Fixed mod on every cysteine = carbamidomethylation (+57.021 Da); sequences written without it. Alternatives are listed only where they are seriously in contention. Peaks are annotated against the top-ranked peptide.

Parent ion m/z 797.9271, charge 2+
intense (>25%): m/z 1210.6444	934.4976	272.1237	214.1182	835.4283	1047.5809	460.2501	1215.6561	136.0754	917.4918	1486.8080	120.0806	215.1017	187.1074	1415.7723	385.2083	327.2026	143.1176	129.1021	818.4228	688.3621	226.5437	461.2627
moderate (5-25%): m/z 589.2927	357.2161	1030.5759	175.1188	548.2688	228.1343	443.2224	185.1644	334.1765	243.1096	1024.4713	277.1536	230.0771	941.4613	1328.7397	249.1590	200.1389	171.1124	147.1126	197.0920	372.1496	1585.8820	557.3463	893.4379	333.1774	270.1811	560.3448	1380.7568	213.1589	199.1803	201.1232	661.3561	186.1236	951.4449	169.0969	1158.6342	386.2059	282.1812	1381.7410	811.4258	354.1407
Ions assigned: 175.1188 is y(1), 460.2501 is y(4), 589.2927 is y(5), 688.3621 is y(6), 835.4283 is y(7), 934.4976 is y(8), 1047.5809 is y(9), 1210.6444 is y(10), 1380.7568 is y(12), 215.1017 is b(2), 272.1237 is b(3), 385.2083 is b(4), 548.2688 is b(5), 661.3561 is b(6), 443.2224 is y(4)-NH3, 197.0920 is b(2)-H2O, 187.1074 is a(2), 143.1176 is internal GI-CO, 171.1124 is internal GI, 185.1644 is internal IV-CO, 213.1589 is internal IV, 249.1590 is internal IY-CO, 270.1811 is internal VGI, 277.1536 is internal IY, 334.1765 is internal GIY, 120.0806 is immonium F, 136.0754 is immonium Y
Possible sequences:
* DVGIYIVFVEPSTR (confidence 0.99)
Modified residues: none
Chemical formula: C74H115N17O22
Share of listed intensity explained: 57%
Bonds covered: 10 of 13
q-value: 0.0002
Precursor neutral mass: 1593.840 Da

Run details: The analysed material came from Fervidobacterium pennivorans DSM 9078. Experimental condition: strain: DSM 9078; genome: CP003260. Enzyme used for proteolysis: trypsin. Measurements were performed with Orbitrap Exploris 480 as the instrument.